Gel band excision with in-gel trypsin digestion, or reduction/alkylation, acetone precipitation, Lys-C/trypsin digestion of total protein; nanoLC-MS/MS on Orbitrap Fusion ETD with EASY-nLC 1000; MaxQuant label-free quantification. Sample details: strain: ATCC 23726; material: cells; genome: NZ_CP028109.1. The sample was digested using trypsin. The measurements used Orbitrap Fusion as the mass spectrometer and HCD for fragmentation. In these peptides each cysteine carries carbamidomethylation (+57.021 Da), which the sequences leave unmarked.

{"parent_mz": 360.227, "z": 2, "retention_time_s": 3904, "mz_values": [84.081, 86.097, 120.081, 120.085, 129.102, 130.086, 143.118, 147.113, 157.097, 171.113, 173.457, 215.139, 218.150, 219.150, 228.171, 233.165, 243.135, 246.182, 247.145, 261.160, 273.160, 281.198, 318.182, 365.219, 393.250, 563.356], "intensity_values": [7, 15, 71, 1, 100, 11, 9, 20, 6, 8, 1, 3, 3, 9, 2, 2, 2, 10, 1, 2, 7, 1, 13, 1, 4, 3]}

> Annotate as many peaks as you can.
[(147.113, "y1"), (246.182, "y2"), (393.250, "y3"), (563.356, "y5"), (157.097, "b2"), (130.086, "y1-NH3"), (228.171, "y2-H2O"), (129.102, "a2"), (143.118, "internal GL-CO"), (171.113, "internal GL"), (219.150, "internal FV-CO"), (233.165, "internal LF-CO"), (247.145, "internal FV"), (261.160, "internal LF"), (318.182, "internal GLF"), (84.081, "immonium K-NH3"), (86.097, "immonium L/I"), (120.081, "immonium F")]

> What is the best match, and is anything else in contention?
1) GVGLFVK [0.95]

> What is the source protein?
Outer membrane autotransporter barrel domain protein (HMPREF0397_1639, D5REK4), residues 2660 to 2666.

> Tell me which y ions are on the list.
y1, y2, y3 and y5.

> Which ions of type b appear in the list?
b2.